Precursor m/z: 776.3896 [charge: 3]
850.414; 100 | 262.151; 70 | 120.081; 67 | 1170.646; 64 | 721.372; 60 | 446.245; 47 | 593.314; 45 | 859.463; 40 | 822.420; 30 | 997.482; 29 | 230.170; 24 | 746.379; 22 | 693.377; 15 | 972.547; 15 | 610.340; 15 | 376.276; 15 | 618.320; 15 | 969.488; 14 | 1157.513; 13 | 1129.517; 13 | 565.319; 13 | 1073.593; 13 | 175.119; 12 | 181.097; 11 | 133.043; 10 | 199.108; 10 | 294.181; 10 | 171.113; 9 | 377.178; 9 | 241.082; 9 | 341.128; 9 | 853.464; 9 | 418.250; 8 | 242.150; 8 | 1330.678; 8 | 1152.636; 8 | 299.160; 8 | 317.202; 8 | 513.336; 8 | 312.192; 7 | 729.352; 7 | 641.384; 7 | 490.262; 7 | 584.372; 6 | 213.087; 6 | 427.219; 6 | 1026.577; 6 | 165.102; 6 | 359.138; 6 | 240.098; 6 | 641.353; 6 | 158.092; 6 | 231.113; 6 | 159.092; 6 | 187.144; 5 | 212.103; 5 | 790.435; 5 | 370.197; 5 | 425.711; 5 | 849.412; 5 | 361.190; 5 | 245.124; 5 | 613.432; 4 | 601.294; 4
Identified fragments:
175.119,y1 +R
262.151,y2 +S
377.178,y3 +D
490.262,y4 +L
618.320,y5 +Q
746.379,y6 +Q
859.463,y7 +L
972.547,y8 +I
1073.593,y9 +T
1170.646,y10 +P
1330.678,y11 +C[+57.0215]
317.202,b1 +[+229.1629]-S
446.245,b2 +E
593.314,b3 +F
721.372,b4 +Q
850.414,b5 +E
997.482,b6 +F
1157.513,b7 +C[+57.0215]
158.092,y1-17
245.124,y2-17
601.294,y5-17
729.352,y6-17
1152.636,y10-18
418.250,a2
565.319,a3
693.377,a4
822.420,a5
969.488,a6
1129.517,a7
171.113,int(PT-28)
181.097,int(PT-18)
199.108,int(PT)
242.150,int(LQ)
294.181,int(PTI-18)
312.192,int(PTI)
341.128,int(C[+57.0215]PT-18)
359.138,int(C[+57.0215]PT)
120.081,Imm-F
133.043,Imm-C(cam)
230.170,whole tag
Call: [+229.1629]-SEFQEFC[+57.0215]PTILQQLDSR
Probability correct: 0.99
Formula: C99[13C]4H160N25[15N]O33S
Mass error: +0.1 ppm
Intensity explained: 84%
Neutral mass: 2326.147 Da
Order not fixed by the main ion series: none

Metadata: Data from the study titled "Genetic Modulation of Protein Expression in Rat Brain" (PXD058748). The origin of the sample is Rattus norvegicus. The digestion used trypsin. Acquisition: HCD on Orbitrap Fusion.